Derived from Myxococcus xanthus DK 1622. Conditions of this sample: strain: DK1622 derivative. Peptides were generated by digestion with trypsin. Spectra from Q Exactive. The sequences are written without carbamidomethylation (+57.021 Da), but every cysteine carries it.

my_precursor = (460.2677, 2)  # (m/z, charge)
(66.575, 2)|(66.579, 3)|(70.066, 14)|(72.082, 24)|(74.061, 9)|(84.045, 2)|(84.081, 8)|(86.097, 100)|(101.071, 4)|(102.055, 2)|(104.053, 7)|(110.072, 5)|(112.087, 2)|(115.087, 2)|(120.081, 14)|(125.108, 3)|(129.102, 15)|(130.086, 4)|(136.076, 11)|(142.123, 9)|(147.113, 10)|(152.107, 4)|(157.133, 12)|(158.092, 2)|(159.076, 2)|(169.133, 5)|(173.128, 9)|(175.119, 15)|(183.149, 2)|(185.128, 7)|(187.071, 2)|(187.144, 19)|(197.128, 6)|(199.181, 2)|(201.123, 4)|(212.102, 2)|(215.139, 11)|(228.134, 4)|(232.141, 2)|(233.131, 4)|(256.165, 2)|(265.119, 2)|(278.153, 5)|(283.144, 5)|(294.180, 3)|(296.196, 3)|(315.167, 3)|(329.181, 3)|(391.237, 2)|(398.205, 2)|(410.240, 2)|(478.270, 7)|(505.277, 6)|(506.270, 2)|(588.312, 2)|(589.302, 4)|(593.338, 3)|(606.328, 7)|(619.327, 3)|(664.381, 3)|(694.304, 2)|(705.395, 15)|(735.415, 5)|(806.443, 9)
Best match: LTVQSLMK 99%
Modifications: none; Calculated mass: 918.5208 Da; Share of listed intensity explained: 64%; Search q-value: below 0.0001; Precursor neutral mass: 918.521 Da; Order taken from the database: none
Fragment matches:
72.082	imm. V
74.061	imm. T
84.045	imm. Q-17
84.081	imm. K-17
86.097	imm. L/I
101.071	imm. Q
104.053	imm. M
129.102	y1-18
130.086	y1-17
147.113	y1
173.128	internal TV-28
187.144	a2
197.128	b2-18
201.123	internal TV
215.139	b2
228.134	internal VQ
278.153	y2
296.196	b3-18
315.167	internal VQS
329.181	internal TVQ
391.237	y3
478.270	y4
588.312	y5-18
589.302	y5-17
606.328	y5
705.395	y6
806.443	y7